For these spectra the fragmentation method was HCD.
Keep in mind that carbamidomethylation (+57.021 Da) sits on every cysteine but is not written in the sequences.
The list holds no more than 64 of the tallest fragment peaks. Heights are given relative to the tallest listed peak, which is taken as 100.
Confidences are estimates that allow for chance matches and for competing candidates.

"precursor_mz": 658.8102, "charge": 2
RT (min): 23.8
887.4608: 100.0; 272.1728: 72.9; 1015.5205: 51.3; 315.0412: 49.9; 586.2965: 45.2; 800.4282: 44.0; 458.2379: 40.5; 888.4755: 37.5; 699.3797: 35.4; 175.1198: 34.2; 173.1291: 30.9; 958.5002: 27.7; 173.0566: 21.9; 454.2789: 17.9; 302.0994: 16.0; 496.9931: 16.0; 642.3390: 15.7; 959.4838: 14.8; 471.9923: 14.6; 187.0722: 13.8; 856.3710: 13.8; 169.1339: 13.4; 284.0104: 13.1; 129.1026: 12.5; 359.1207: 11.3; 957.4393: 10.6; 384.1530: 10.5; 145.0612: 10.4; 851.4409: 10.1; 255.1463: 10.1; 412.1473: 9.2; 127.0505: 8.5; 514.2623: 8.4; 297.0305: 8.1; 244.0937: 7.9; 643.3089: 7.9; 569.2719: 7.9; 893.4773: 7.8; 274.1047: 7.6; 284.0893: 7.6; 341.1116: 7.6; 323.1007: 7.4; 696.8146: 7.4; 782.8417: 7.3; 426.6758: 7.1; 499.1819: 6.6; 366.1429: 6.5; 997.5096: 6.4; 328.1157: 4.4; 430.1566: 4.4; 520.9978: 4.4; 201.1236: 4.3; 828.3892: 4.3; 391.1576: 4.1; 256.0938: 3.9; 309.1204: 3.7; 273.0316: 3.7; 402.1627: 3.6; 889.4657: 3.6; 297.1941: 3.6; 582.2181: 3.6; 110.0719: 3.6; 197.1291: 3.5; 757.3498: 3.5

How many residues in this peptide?
It has 13 residues.

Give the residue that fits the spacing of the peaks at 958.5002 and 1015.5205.
That is a gap of 57.0203, so it matches glycine (G) (residue mass 57.0215).

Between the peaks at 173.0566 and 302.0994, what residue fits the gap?
The gap is 129.0428, which matches glutamate (E), residue mass 129.0426.

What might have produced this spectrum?
N[Deamidated]GEGASTLQGEPR
Confidence: 99%
Next best: nothing close

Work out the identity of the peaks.
145.0612: a2; 173.0566: b2; 175.1198: y1; 187.0722: int. GE; 244.0937: int. GEG; 255.1463: y2-NH3; 272.1728: y2; 274.1047: a3; 284.0893: b3-H2O; 302.0994: b3; 341.1116: b4-H2O; 359.1207: b4; 402.1627: a5; 412.1473: b5-H2O; 430.1566: b5; 458.2379: y4; 499.1819: b6-H2O; 569.2719: y5-NH3; 586.2965: y5; 699.3797: y6; 800.4282: y7; 887.4608: y8; 958.5002: y9; 997.5096: y10-H2O; 1015.5205: y10

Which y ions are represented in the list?
y1, y2, y4, y5, y6, y7, y8, y9 and y10.

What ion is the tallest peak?
m/z 887.4608 corresponds to y8, i.e. the last 8 residues (STLQGEPR), charge 1+.

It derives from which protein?
Drebrin (DBN1, Q16643), residues 482 to 494.

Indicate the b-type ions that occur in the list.
b2, b3, b4 and b5.